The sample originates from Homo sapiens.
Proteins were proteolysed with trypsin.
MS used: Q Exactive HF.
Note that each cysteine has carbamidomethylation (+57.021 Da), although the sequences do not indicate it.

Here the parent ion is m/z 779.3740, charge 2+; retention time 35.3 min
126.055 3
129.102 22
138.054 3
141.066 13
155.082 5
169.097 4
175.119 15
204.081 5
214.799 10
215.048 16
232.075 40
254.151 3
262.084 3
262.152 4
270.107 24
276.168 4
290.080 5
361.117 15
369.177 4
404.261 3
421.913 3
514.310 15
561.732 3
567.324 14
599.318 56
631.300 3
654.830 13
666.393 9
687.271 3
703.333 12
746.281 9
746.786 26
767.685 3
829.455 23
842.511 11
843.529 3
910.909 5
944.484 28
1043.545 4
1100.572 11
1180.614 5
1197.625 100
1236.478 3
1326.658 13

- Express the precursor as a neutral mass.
  The m/z less the proton mass (1.00728), all multiplied by 2, is 1556.733 Da.

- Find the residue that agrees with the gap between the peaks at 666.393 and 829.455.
  The spacing of 163.062 matches tyrosine (Y), whose residue mass is 163.063.

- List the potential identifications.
  ACEPGVDYVYKTR - 0.99

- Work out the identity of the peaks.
  175.119 (y1 +R); 276.168 (y2 +T); 404.261 (y3 +K); 567.324 (y4 +Y); 666.393 (y5 +V); 829.455 (y6 +Y); 944.484 (y7 +D); 1043.545 (y8 +V); 1100.572 (y9 +G); 1197.625 (y10 +P); 599.318 (y10++); 1326.658 (y11 +E); 232.075 (b2 +AC); 361.117 (b3 +E); 654.830 (y11-H2O++); 204.081 (a2); 155.082 (int PG); 254.151 (int PGV); 262.084 (int CE-CO); 290.080 (int CE); 369.177 (int PGVD)

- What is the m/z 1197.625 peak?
  Peak m/z 1197.625 -> y10: the last 10 residues (PGVDYVYKTR), charge 1+.